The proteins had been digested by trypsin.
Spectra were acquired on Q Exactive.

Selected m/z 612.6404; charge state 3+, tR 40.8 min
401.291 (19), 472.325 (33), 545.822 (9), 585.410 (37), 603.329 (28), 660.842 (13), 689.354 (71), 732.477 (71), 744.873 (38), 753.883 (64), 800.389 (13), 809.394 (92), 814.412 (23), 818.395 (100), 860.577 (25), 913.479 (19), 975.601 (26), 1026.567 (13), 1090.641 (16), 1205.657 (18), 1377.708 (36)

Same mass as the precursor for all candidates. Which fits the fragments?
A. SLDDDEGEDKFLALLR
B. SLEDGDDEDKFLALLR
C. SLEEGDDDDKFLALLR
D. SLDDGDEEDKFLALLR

Candidate C, SLEEGDDDDKFLALLR. Matching b and y ions: 7 for A, 8 for B, 15 for C and 7 for D.

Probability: 0.99
Marked peaks:
- 401.29: y3
- 472.33: y4
- 585.41: y5
- 732.48: y6
- 860.58: y7
- 975.60: y8
- 1090.64: y9
- 545.82: y9²⁺
- 1205.66: y10
- 603.33: y10²⁺
- 660.84: y11²⁺
- 1377.71: y12
- 689.35: y12²⁺
- 753.88: y13²⁺
- 818.40: y14²⁺
- 744.87: y13-H2O²⁺
- 809.39: y14-H2O²⁺